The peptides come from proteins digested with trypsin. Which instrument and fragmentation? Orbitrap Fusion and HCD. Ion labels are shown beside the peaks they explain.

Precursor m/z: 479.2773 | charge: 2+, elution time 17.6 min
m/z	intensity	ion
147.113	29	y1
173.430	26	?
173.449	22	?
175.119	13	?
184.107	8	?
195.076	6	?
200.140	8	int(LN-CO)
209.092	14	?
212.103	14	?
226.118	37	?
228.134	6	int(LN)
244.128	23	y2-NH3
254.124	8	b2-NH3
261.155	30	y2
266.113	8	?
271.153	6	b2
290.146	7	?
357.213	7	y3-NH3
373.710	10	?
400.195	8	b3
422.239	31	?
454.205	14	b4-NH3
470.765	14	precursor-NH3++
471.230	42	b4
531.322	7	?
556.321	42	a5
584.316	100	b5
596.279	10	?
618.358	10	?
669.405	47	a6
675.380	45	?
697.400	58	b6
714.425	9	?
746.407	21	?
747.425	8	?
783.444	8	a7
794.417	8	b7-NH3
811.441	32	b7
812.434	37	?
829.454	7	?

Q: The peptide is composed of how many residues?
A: Residues: 8.

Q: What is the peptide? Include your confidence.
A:
1) NREAILNK | very high

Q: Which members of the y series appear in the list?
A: y1 and y2.